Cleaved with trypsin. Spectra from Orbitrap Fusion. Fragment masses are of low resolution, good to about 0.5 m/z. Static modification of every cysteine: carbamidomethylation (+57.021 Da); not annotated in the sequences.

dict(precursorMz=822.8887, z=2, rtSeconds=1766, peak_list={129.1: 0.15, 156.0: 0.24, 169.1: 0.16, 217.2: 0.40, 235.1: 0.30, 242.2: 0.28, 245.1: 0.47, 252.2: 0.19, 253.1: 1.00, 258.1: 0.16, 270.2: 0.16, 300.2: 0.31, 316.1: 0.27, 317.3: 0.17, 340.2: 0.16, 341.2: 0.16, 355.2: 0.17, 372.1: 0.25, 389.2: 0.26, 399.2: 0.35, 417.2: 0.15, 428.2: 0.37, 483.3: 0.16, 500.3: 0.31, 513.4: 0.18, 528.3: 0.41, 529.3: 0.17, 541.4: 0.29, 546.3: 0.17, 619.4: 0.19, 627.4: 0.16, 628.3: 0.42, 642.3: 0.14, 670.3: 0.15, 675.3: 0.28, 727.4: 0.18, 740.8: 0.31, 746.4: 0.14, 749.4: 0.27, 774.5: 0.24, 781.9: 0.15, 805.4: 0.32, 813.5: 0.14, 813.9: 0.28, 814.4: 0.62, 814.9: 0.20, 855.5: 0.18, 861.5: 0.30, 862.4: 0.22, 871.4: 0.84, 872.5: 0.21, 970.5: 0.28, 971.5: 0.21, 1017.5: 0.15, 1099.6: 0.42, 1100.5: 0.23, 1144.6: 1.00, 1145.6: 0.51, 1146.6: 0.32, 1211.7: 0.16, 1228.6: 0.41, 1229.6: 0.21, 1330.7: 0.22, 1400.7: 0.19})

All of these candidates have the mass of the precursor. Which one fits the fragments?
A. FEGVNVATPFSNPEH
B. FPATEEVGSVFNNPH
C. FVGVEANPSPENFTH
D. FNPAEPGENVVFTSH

Option B. Matches (b and y ions) = 3 for A, 18 for B, 3 for C and 2 for D.

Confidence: 99%
Peaks accounted for: y1 156.0, a2 217.2, y2-H2O 235.1, b2 245.1, y2 253.1, b3 316.1, a4 389.2, b4-H2O 399.2, b4 417.2, b5-H2O 528.3, b5-H2O M+1 529.3, b5 546.3, y5 628.3, b6 675.3, y6 727.4, a7 746.4, y14²⁺ 749.4, b7 774.5, b8-H2O 813.5, parent-H2O²⁺ 813.9, y7 814.4, y8 871.4, y8 M+1 872.5, y9 970.5, y9 M+1 971.5, b10 1017.5, y10 1099.6, y10 M+1 1100.5, y11 1228.6, y11 M+1 1229.6, y13 1400.7